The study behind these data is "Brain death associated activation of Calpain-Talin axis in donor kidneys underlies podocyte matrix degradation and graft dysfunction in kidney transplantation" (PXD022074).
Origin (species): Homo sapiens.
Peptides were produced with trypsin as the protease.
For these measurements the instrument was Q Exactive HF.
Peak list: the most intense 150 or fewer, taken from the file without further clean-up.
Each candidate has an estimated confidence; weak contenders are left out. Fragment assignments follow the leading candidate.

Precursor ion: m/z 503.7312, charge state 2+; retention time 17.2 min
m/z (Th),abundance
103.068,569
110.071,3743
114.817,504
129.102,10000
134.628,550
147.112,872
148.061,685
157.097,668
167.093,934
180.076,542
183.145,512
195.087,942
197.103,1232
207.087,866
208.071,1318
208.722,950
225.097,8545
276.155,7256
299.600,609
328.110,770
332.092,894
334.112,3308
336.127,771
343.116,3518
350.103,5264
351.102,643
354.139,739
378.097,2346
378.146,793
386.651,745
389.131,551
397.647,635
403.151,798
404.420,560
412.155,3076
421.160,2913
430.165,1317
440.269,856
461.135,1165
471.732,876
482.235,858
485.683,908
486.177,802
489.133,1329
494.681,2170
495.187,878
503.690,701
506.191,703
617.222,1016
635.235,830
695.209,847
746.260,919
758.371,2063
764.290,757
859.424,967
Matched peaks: 147.112 = y1, 440.269 = y3, 758.371 = y6, 859.424 = y7, 336.127 = b3, 129.102 = y1-H2O, 471.732 = p-CH4SO^2, 110.071 = imm H
Putative peptide: M[Oxidation]TSAC[Carbamidomethyl]HRK
Match probability: 0.90
Modified residues: oxidation on M1 and carbamidomethylation on C5
Elemental formula: C38H67N15O13S2
Share of listed intensity explained: 22%
Cleavages seen: 5 of 7
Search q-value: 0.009
Protein match: Mitochondrial import inner membrane translocase subunit Tim10 (TIMM10, P62072)
Position in protein: 25-32
Taxon: Homo sapiens
Measured neutral mass: 1005.448 Da
Order not shown by the fragments: A4-C5, H6-R7